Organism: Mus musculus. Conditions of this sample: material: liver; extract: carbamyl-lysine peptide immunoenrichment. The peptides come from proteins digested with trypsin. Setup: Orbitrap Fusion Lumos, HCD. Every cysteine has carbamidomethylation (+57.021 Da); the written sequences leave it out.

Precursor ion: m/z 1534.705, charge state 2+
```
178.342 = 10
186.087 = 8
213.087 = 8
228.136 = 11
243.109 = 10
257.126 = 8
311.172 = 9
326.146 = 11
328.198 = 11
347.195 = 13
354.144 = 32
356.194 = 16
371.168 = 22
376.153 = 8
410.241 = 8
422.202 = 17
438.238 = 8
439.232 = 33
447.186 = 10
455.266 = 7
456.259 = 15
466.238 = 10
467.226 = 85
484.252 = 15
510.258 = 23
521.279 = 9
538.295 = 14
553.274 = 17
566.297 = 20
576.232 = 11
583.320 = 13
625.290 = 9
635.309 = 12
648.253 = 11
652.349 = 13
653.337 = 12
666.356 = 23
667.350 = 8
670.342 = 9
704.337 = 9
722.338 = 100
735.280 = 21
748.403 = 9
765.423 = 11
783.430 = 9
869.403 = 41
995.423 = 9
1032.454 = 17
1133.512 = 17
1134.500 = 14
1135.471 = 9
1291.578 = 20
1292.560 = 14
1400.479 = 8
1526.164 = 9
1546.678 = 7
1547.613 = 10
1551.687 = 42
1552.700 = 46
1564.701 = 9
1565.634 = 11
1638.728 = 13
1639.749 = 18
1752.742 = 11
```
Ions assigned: 347.195 -> y3, 510.258 -> y4, 625.290 -> y5, 722.338 -> y6, 869.403 -> y7, 1032.454 -> y8, 1133.512 -> y9, 1291.578 -> y11, 1551.687 -> y13, 1638.728 -> y14, 1752.742 -> y15, 186.087 -> b2, 257.126 -> b3, 371.168 -> b4, 484.252 -> b5, 583.320 -> b6, 670.342 -> b7, 783.430 -> b8, 704.337 -> y6-18, 1134.500 -> y19-18(2+), 354.144 -> b4-17, 466.238 -> b5-18, 467.226 -> b5-17, 566.297 -> b6-17, 652.349 -> b7-18, 653.337 -> b7-17, 765.423 -> b8-18, 456.259 -> a5, 1526.164 -> precursor-17(2+), 213.087 -> internal PD, 228.136 -> internal NI, 243.109 -> internal GAN, 356.194 -> internal GANI, 376.153 -> internal PDY, 447.186 -> internal PDYA, 576.232 -> internal PDYAE, 735.280 -> internal PECFNS, 1552.700 -> y13 isotope
Peptide call: QGANIVSLPECFNSPYGTTYFPDYAEK, confident, 99%
Formula: C139H198N32O45S; Calculated mass: 3067.3910 Da; Matched intensity: 71%; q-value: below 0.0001; Source protein: Omega-amidase NIT2 (Nit2, Q9JHW2); Residues: 34-60; Protein's organism: Mus musculus; Observed mass: 3067.395 Da